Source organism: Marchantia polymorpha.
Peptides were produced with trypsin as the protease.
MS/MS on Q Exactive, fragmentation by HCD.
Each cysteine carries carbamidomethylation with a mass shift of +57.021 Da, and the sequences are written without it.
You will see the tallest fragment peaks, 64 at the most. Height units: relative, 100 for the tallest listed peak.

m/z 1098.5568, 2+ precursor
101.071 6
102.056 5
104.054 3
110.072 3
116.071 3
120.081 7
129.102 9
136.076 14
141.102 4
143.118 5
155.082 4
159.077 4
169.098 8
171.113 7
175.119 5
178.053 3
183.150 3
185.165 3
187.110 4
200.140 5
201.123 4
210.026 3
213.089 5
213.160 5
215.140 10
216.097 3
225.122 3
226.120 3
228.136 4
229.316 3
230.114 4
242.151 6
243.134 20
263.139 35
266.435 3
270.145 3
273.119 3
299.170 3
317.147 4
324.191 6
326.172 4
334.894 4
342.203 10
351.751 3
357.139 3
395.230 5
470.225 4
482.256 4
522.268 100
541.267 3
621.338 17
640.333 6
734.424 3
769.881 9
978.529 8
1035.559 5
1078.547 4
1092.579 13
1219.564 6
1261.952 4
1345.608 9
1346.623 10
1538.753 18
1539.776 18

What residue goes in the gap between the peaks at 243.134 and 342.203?
The gap amounts to 99.069; the matching residue is valine (V) at residue mass 99.068.

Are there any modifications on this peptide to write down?
No, none.

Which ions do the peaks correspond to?
522.268: y4; 243.134: b2; 1538.753: y14; 621.338: y5; 136.076: Imm-Y; 1092.579: y10; 215.140: a2; 342.203: b3; 769.881: y14^2+; 978.529: y8; 171.113: internal VA; 120.081: Imm-F; 640.333: b7-H2O; 324.191: b3-H2O; 1035.559: y9; 143.118: internal VA-CO; 213.160: internal LV; 102.056: a1; 213.089: internal PD; 395.230: b4-H2O; 175.119: y1; 482.256: b5-H2O; 155.082: internal GP; 317.147: internal ASGT; 159.077: internal AS; 216.097: internal ASG; 225.122: b2-H2O; 734.424: y6; 185.165: internal LV-CO

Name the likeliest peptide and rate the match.
ELVASGTPDSFGGPFLVPSYR
P(correct): 0.99
Competing matches: none

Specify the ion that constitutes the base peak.
Assignment for m/z 522.268: y4, i.e. the last 4 residues (PSYR), charge 1+.